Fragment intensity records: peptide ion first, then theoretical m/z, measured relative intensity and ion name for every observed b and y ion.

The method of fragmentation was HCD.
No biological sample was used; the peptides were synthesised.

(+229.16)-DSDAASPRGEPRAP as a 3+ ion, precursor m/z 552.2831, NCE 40
116.071   34 <y1>
187.108   12 <y2>
343.209   13 <y3>
345.197   16 <b1>
432.229   12 <b2>
440.262   100 <y4>
515.262   14 <b8 2+>
543.773   6 <b9 2+>
547.256   93 <b3>
554.797   58 <y11 2+>
608.294   71 <b10 2+>
618.293   46 <b4>
626.326   21 <y6>
655.826   25 <y13 2+>
656.820   11 <b11 2+>
689.330   38 <b5>
776.362   19 <b6>

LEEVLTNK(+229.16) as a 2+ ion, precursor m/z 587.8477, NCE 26
243.134   32 <b2>
352.729   5 <y4 2+>
372.177   44 <b3>
376.276   19 <y1>
402.263   2 <y5 2+>
466.784   5 <y6 2+>
471.245   34 <b4>
490.319   39 <y2>
584.329   8 <b5>
591.366   100 <y3>
685.377   4 <b6>
704.450   72 <y4>
803.519   15 <y5>
932.561   13 <y6>

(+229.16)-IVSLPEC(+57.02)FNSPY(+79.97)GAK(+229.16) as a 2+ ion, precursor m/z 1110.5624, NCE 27
343.254   30 <b1>
376.276   26 <y1>
442.323   37 <b2>
447.313   4 <y2>
504.334   8 <y3>
529.355   30 <b3>
642.439   100 <b4>
789.847   10 <y11 2+>
844.417   34 <y5>
846.389   4 <y12 2+>
868.534   13 <b6>
931.449   19 <y6>
939.439   3 <y14 2+>
1028.565   6 <b7>
1045.492   9 <y7>
1175.633   7 <b8>
1192.560   5 <y8>
1289.676   12 <b9>
1352.591   6 <y9>
1376.708   16 <b10>
1481.633   3 <y10>
1578.686   69 <y11>
1691.770   5 <y12>
1778.802   13 <y13>
1844.849   6 <b14>
1877.871   6 <y14>

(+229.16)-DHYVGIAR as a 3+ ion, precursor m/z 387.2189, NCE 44
175.119   31 <y1>
241.632   6 <b2 2+>
246.156   6 <y2>
345.197   100 <b1>
359.240   2 <y3>
416.262   30 <y4>
482.256   42 <b2>
515.330   12 <y5>
645.319   1 <b3>
678.393   1 <y6>

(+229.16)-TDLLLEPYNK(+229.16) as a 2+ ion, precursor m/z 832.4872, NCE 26
331.218   9 <b1>
376.276   12 <y1>
446.245   45 <b2>
490.319   9 <y2>
559.329   25 <b3>
653.382   3 <y3>
672.413   39 <b4>
750.435   100 <y4>
785.497   36 <b5>
879.477   32 <y5>
914.540   77 <b6>
992.561   26 <y6>
1105.646   13 <y7>
1174.656   4 <b8>
1218.729   22 <y8>
1288.699   3 <b9>
1333.756   7 <y9>

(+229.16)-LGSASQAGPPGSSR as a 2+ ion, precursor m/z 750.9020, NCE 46
175.119   100 <y1>
262.151   24 <y2>
343.254   74 <b1>
349.183   13 <y3>
400.276   52 <b2>
406.204   14 <y4>
487.308   93 <b3>
503.257   30 <y5>
558.345   92 <b4>
600.310   63 <y6>
645.377   79 <b5>
657.331   52 <y7>
728.369   38 <y8>
773.435   99 <b6>
844.473   50 <b7>
856.427   14 <y9>
901.494   73 <b8>
943.459   20 <y10>
1014.496   14 <y11>
1101.528   8 <y12>
1158.550   39 <y13>

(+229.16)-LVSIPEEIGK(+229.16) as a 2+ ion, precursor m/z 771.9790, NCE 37
343.254   58 <b1>
376.276   14 <y1>
433.297   36 <y2>
442.323   44 <b2>
451.263   1 <y6 2+>
529.355   96 <b3>
546.381   21 <y3>
642.439   32 <b4>
675.424   15 <y4>
804.466   6 <y5>
868.534   4 <b6>
901.519   100 <y6>
997.577   7 <b7>
1014.603   7 <y7>
1101.635   14 <y8>
1110.661   3 <b8>
1200.704   10 <y9>

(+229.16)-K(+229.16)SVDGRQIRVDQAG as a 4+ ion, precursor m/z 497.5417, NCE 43
147.076   11 <y2>
275.135   1 <y3>
294.218   7 <b1 2+>
337.734   13 <b2 2+>
367.898   8 <b6 3+>
387.268   11 <b3 2+>
410.584   5 <b7 3+>
444.781   100 <b4 2+>
448.278   7 <b8 3+>
473.292   9 <b5 2+>
500.312   2 <b9 3+>
521.791   3 <y9 2+>
533.335   4 <b10 3+>
550.302   57 <y10 2+>
571.677   16 <b11 3+>
587.428   2 <b1>
614.363   1 <b12 3+>
645.331   2 <y6>
671.914   2 <b8 2+>
700.866   3 <y13 2+>
758.416   4 <y7>
886.474   6 <y8>
888.555   1 <b4>

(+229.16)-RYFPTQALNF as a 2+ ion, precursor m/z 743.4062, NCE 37
166.086   9 <y1>
280.129   9 <y2>
386.271   24 <b1>
447.755   12 <b5 2+>
511.785   100 <b6 2+>
547.303   73 <b7 2+>
549.335   8 <b2>
603.845   21 <b8 2+>
660.867   27 <b9 2+>
696.403   12 <b3>
894.503   18 <b5>
1022.562   23 <b6>
1093.599   26 <b7>
1206.683   6 <b8>
1320.726   3 <b9>

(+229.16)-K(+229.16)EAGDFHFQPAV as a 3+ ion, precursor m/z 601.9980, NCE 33
118.086   2 <y1>
189.123   14 <y2>
286.176   89 <y3>
294.218   1 <b1 2+>
358.739   4 <b2 2+>
394.258   1 <b3 2+>
414.235   2 <y4>
480.282   71 <b5 2+>
553.816   73 <b6 2+>
622.345   100 <b7 2+>
695.880   33 <b8 2+>
716.471   1 <b2>
759.909   34 <b9 2+>
959.556   7 <b5>
1106.625   7 <b6>

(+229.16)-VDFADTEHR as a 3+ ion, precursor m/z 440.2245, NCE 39
156.593   4 <y2 2+>
175.119   27 <y1>
271.638   4 <y4 2+>
312.178   36 <y2>
329.151   2 <y5 2+>
329.239   12 <b1>
441.220   10 <y3>
444.266   100 <b2>
542.268   16 <y4>
591.334   28 <b3>
657.295   11 <y5>
662.371   5 <b4>
728.332   2 <y6>
777.398   5 <b5>